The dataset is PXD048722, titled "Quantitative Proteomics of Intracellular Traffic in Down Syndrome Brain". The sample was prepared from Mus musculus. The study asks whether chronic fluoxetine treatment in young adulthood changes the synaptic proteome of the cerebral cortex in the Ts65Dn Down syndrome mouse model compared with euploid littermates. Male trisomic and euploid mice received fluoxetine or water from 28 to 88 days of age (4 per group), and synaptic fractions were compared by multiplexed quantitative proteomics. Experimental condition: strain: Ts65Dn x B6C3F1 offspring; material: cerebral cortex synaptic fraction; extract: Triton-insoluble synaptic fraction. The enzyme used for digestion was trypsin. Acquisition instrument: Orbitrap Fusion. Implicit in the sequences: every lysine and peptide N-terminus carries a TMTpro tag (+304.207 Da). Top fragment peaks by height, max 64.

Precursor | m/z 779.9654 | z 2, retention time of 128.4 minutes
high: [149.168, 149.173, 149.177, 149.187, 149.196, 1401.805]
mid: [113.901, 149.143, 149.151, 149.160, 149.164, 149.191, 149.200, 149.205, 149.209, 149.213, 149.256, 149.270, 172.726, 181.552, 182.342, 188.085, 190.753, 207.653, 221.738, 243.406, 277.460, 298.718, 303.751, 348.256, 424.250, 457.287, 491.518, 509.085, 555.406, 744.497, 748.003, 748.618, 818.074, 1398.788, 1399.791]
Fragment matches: 744.50 b5 | 348.26 a1
Matches:
  ALAALPSAGSLQR	60%
Precursor neutral mass: 1557.916 Da